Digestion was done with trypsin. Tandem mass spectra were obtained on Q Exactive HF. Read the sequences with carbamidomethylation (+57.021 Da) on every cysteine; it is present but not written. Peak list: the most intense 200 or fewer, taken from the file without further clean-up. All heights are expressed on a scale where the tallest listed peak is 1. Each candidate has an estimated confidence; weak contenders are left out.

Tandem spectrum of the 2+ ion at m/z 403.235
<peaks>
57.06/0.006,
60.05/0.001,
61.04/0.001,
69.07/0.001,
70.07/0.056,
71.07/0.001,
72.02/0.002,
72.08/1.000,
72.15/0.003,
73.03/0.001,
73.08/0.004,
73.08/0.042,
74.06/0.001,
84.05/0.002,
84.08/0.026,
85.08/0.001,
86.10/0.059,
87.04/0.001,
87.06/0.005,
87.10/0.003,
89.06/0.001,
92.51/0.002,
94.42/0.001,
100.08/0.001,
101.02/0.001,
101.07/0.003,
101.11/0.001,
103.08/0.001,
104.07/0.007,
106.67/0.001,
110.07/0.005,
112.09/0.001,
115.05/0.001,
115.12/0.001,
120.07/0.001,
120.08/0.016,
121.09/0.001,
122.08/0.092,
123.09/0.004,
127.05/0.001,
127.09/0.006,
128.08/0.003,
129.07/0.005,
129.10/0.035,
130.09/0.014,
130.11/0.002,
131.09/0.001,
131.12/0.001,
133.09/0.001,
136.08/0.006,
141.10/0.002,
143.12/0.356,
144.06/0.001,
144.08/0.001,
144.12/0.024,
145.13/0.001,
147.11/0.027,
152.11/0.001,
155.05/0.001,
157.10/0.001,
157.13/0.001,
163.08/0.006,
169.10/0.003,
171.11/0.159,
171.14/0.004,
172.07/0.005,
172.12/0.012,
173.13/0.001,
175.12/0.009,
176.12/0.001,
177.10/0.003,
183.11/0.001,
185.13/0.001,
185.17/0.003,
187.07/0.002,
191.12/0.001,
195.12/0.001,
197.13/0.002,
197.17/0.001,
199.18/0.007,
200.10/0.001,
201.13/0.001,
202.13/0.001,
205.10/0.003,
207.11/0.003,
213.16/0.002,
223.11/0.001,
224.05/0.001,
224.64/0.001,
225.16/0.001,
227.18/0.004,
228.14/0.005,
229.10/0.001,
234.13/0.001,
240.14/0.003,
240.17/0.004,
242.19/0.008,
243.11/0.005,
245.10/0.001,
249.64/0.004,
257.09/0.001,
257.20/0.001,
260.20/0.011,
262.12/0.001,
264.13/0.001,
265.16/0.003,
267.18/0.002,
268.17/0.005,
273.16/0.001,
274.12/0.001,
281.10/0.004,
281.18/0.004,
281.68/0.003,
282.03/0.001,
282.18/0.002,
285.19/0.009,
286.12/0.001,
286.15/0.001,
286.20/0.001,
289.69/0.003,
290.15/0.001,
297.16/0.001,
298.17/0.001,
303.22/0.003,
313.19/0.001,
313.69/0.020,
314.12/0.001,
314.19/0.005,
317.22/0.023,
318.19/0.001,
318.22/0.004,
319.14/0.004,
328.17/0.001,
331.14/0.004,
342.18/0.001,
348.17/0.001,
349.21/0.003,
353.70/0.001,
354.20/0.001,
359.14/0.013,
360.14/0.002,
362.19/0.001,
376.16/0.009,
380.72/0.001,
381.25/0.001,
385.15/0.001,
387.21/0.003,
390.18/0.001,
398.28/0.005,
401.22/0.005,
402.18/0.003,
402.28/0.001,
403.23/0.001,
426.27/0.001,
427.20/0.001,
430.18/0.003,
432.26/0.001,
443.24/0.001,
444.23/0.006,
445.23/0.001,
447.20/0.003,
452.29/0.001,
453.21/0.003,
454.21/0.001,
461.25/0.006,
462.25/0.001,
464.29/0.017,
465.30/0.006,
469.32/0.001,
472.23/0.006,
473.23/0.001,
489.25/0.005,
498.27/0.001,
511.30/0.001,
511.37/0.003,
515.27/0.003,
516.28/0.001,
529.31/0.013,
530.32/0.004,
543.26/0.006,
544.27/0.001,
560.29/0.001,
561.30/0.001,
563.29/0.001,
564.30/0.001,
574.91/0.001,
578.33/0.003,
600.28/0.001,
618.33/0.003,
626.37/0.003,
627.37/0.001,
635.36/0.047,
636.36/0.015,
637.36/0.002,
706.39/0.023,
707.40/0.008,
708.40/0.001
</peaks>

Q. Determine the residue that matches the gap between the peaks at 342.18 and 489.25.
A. Taking the difference yields 147.07, in agreement with phenylalanine (F), residue mass 147.07.

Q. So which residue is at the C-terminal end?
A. That is lysine (K).

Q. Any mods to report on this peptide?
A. None.

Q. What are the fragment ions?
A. 147.11: y1, 260.20: y2, 317.22: y3, 464.29: y4, 578.33: y5, 635.36: y6, 706.39: y7, 353.70: y7 2+, 171.11: b2, 228.14: b3, 342.18: b4, 489.25: b5, 129.10: y1-H2O, 130.09: y1-NH3, 242.19: y2-H2O, 618.33: y6-NH3, 472.23: b5-NH3, 143.12: a2, 461.25: a5, 403.23: prec 2+, 101.07: int. AG-CO, 129.07: int. AG, 144.08: int. GN-CO, 172.07: int. GN, 177.10: int. FG-CO, 205.10: int. FG, 234.13: int. NF-CO, 243.11: int. AGN, 262.12: int. NF, 318.19: int. FGL, 319.14: int. GNF, 376.16: int. GNFG, 390.18: int. AGNF, 72.08: imm V, 84.08: imm K-NH3, 86.10: imm L/I, 87.06: imm N, 101.11: imm K, 120.08: imm F, 85.08: imm K-NH3 isotope, 87.10: imm L/I isotope, 121.09: imm F isotope, 130.11: y1-H2O isotope, 131.09: y1-NH3 isotope, 144.12: a2 isotope, 145.13: a2 2nd isotope, 172.12: b2 isotope, 318.22: y3 isotope, 354.20: y7 2+ isotope, 462.25: a5 isotope, 465.30: y4 isotope, 473.23: b5-NH3 isotope, 636.36: y6 isotope, 637.36: y6 2nd isotope, 707.40: y7 isotope, 708.40: y7 2nd isotope

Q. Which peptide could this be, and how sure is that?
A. VAGNFGLK (confidence 0.99)

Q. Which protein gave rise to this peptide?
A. Putative vitellogenin-1 (A0A4D5RGV6, Ixodes scapularis), residues 545 to 552; number of other genes with the same peptide: 2.